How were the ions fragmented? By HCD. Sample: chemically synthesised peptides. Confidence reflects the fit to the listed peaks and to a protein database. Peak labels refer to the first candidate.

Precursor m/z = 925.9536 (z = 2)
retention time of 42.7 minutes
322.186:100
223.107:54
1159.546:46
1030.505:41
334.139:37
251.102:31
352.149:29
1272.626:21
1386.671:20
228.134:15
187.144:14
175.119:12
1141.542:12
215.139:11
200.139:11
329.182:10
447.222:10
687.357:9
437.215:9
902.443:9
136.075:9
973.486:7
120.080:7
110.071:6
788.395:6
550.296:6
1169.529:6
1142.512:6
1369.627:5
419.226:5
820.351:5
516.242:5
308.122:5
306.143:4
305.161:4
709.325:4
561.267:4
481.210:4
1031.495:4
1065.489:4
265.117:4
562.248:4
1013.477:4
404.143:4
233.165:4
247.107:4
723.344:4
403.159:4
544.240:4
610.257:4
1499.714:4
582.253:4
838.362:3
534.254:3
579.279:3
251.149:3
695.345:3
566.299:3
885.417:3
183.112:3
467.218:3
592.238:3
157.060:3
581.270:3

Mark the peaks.
322.186 = y_2, 223.107 = a_2, 1159.546 = y_10, 1030.505 = y_9, 334.139 = b_3-18, 251.102 = b_2, 352.149 = b_3, 1272.626 = y_11, 1386.671 = y_12, 228.134 = internal LN, 187.144 = internal TL-28, 175.119 = y_1, 1141.542 = y_10-18, 215.139 = internal TL, 200.139 = internal LN-28, 329.182 = internal TLN, 447.222 = b_4-18, 687.357 = y_5, 437.215 = y_3, 902.443 = y_7, 136.075 = imm(Y), 973.486 = y_8, 120.080 = imm(F), 110.071 = imm(H), 788.395 = y_6, 550.296 = y_4, 1142.512 = y_10-17, 305.161 = y_2-17, 561.267 = b_5-18, 265.117 = internal YT, 562.248 = b_5-17, 1013.477 = y_9-17, 247.107 = internal YT-18, 579.279 = b_5, 251.149 = internal HL, 885.417 = y_7-17

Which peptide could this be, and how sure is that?
SYTLNIEGANTHLDFR, probability 99%

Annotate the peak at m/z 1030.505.
The m/z 1030.505 peak is y_9, meaning the last 9 residues (GANTHLDFR), charge 1+.

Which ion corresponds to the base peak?
What appears at m/z 322.186 is y_2, namely the last 2 residues (FR), charge 1+.

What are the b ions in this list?
b2, b3 and b5.

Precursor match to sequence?
The theoretical m/z is 925.9552, which gives an error of -1.7 ppm.